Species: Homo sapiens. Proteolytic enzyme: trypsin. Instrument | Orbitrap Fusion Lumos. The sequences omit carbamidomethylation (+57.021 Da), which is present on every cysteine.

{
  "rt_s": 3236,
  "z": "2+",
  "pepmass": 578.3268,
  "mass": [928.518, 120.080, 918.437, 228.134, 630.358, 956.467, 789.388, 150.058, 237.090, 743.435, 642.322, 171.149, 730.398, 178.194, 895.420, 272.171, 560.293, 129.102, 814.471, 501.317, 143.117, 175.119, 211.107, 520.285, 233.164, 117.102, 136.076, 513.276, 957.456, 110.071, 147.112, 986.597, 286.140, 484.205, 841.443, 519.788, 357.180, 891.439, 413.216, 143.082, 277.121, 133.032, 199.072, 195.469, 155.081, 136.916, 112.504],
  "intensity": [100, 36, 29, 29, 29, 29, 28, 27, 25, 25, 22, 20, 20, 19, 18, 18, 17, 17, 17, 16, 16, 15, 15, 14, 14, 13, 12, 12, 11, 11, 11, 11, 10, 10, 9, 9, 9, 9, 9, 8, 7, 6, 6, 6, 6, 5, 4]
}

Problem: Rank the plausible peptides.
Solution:
* VQNALEVNLR, 0.99

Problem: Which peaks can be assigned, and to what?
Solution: 175.12 -> y1 | 211.11 -> b2-NH3 | 228.13 -> b2 | 413.22 -> b4 | 501.32 -> y4 | 519.79 -> y9-H2O²⁺ | 520.29 -> y9-NH3²⁺ | 630.36 -> y5 | 743.44 -> y6 | 814.47 -> y7 | 928.52 -> y8
Probable co-eluting peptide: QRIDEFESM [z=2] - 150.06 -> y1 | 237.09 -> y2 | 513.28 -> b4 | 642.32 -> b5 | 789.39 -> b6 | 918.44 -> b7